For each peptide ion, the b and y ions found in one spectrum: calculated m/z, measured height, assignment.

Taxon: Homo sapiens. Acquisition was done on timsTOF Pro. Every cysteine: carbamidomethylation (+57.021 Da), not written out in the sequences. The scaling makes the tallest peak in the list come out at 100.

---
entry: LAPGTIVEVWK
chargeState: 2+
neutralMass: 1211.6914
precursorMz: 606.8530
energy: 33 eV
x: [333.192, 339.203, 432.261, 440.250, 561.303, 660.372, 773.456, 874.503, 931.525, 1028.578, 1099.615]
i: [12, 25, 63, 25, 36, 81, 33, 92, 100, 27, 7]
assignment: ["y2", "b4", "y3", "b5", "y4", "y5", "y6", "y7", "y8", "y9", "y10"]

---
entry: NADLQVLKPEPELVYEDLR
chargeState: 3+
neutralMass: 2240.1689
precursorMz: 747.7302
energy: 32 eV
x: [186.087, 288.203, 301.114, 348.172, 397.706, 403.230, 414.198, 441.756, 454.248, 532.273, 542.257, 554.803, 567.295, 603.330, 631.817, 641.325, 667.851, 680.343, 695.336, 724.393, 744.391, 754.409, 773.927, 794.404, 800.933, 850.467, 882.504, 907.488, 914.496, 919.980, 971.038, 979.557, 1028.552, 1036.531, 1064.070, 1108.600, 1133.584, 1205.652, 1262.626, 1334.695, 1359.679, 1447.779, 1487.774, 1600.858]
i: [9, 13, 17, 7, 14, 7, 15, 9, 9, 27, 34, 9, 59, 6, 6, 63, 20, 24, 100, 25, 40, 23, 9, 43, 37, 58, 10, 28, 50, 4, 35, 6, 63, 7, 12, 15, 22, 6, 9, 4, 23, 4, 5, 4]
assignment: ["b2", "y2", "b3", "y5(2+)", "y6(2+)", "y3", "b4", "b8(2+)", "y7(2+)", "y4", "b5", "b10(2+)", "y9(2+)", "b11(2+)", "y10(2+)", "b6", "b12(2+)", "y11(2+)", "y5", "b13(2+)", "y12(2+)", "b7", "b14(2+)", "y6", "y13(2+)", "y14(2+)", "b8", "y7", "y15(2+)", "b16(2+)", "y16(2+)", "b9", "y17(2+)", "y8", "y18(2+)", "b10", "y9", "b11", "y10", "b12", "y11", "b13", "y12", "y13"]

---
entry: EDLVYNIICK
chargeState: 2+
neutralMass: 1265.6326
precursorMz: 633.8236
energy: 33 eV
x: [245.077, 307.143, 420.228, 457.229, 533.312, 647.354, 810.418, 847.420, 909.486, 1022.570, 1137.597]
i: [45, 68, 100, 64, 44, 53, 89, 40, 55, 26, 65]
assignment: ["b2", "y2", "y3", "b4", "y4", "y5", "y6", "b7", "y7", "y8", "y9"]

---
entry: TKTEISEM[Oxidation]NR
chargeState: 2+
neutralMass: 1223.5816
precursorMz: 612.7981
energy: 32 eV
x: [230.150, 289.162, 331.198, 436.197, 460.240, 565.240, 573.324, 652.272, 660.356, 765.356, 789.399, 894.399, 936.434, 995.446, 1050.477]
i: [12, 18, 15, 10, 13, 10, 19, 100, 12, 51, 18, 78, 4, 99, 8]
assignment: ["b2", "y2", "b3", "y3", "b4", "y4", "b5", "y5", "b6", "y6", "b7", "y7", "b8", "y8", "b9"]

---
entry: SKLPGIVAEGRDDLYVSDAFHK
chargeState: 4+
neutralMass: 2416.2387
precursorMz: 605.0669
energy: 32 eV
x: [329.218, 431.240, 502.277, 596.377, 617.304, 669.854, 695.445, 704.336, 803.405, 826.389, 911.442, 966.468, 996.495, 1338.701]
i: [60, 57, 55, 31, 37, 100, 48, 67, 50, 82, 78, 25, 72, 23]
assignment: ["b3", "y3", "y4", "b6", "y5", "b13(2+)", "b7", "y6", "y7", "y14(2+)", "y16(2+)", "y8", "y18(2+)", "b13"]

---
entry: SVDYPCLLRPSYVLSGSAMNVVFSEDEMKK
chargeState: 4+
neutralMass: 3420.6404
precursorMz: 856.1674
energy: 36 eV
x: [465.198, 650.318, 722.281, 866.392, 1013.461, 1112.529, 1325.641]
i: [100, 99, 97, 68, 42, 68, 49]
assignment: ["b4", "y5", "b6", "y7", "y8", "y9", "y11"]

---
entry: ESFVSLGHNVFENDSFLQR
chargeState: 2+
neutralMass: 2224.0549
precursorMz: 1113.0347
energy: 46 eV
x: [364.150, 650.362, 765.389, 857.415, 879.432, 1070.526, 1254.611, 1368.654]
i: [31, 100, 69, 53, 40, 51, 58, 9]
assignment: ["b3", "y5", "y6", "b8", "y7", "b10", "y10", "y11"]

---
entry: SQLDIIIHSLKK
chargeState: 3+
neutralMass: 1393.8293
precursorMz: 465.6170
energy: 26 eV
x: [388.292, 444.209, 475.324, 476.321, 533.835, 557.293, 590.377, 612.383, 670.377, 725.467, 838.551, 951.635, 1066.662]
i: [78, 50, 80, 64, 100, 52, 40, 54, 41, 14, 54, 12, 33]
assignment: ["y3", "b4", "y4", "y8(2+)", "y9(2+)", "b5", "y10(2+)", "y5", "b6", "y6", "y7", "y8", "y9"]

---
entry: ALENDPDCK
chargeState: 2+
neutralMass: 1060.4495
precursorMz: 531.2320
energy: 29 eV
x: [307.143, 314.171, 422.170, 428.214, 519.223, 543.241, 634.250, 748.293, 755.321, 877.336, 915.351, 990.420]
i: [30, 21, 38, 29, 71, 36, 40, 70, 8, 100, 38, 15]
assignment: ["y2", "b3", "y3", "b4", "y4", "b5", "y5", "y6", "b7", "y7", "b8", "y8"]

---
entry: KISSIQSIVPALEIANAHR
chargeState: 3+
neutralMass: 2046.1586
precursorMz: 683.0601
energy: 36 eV
x: [312.178, 329.200, 329.218, 341.193, 372.716, 383.215, 405.714, 416.250, 429.258, 462.257, 478.792, 497.258, 497.775, 527.319, 529.334, 546.301, 562.837, 568.295, 595.836, 619.379, 657.393, 681.379, 683.901, 740.443, 744.425, 759.923, 810.422, 857.509, 923.506, 956.578, 960.039, 994.543, 1053.630, 1091.596, 1124.667, 1190.664, 1237.751, 1303.748, 1366.794, 1390.780, 1631.923]
i: [19, 20, 3, 8, 7, 22, 8, 9, 6, 13, 6, 39, 12, 7, 17, 53, 9, 21, 10, 9, 28, 57, 9, 6, 75, 7, 70, 59, 58, 57, 4, 35, 4, 100, 6, 5, 3, 3, 3, 1, 1]
assignment: ["y2", "b6(2+)", "b3", "y6(2+)", "b7(2+)", "y3", "y7(2+)", "b4", "b8(2+)", "y8(2+)", "b9(2+)", "y4", "y9(2+)", "b10(2+)", "b5", "y10(2+)", "b11(2+)", "y5", "y11(2+)", "b12(2+)", "b6", "y6", "b13(2+)", "b14(2+)", "b7", "y14(2+)", "y7", "b8", "y8", "b9", "y18(2+)", "y9", "b10", "y10", "b11", "y11", "b12", "y12", "b13", "y13", "y15"]

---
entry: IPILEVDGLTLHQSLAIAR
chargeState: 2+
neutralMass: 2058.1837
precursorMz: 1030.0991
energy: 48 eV
x: [211.144, 359.240, 566.355, 665.423, 758.452, 780.450, 837.472, 895.511, 950.556, 1051.603, 1109.643, 1279.748, 1394.775, 1493.844]
i: [100, 28, 50, 62, 72, 55, 48, 48, 74, 33, 45, 36, 31, 38]
assignment: ["b2", "y3", "b5", "b6", "y7", "b7", "b8", "y8", "b9", "b10", "y10", "y12", "y13", "y14"]

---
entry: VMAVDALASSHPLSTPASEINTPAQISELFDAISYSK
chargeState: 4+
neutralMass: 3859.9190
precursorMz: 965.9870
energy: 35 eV
x: [484.240, 587.286, 597.324, 668.361, 686.853, 690.353, 783.388, 834.928, 868.438, 930.457, 932.959, 989.501, 1097.046, 1259.615, 1409.700]
i: [39, 32, 32, 52, 100, 79, 28, 64, 53, 47, 39, 37, 58, 27, 39]
assignment: ["y4", "b6", "y5", "y6", "y12(2+)", "b14(2+)", "y7", "y15(2+)", "b18(2+)", "y8", "b19(2+)", "b20(2+)", "b22(2+)", "y11", "b28(2+)"]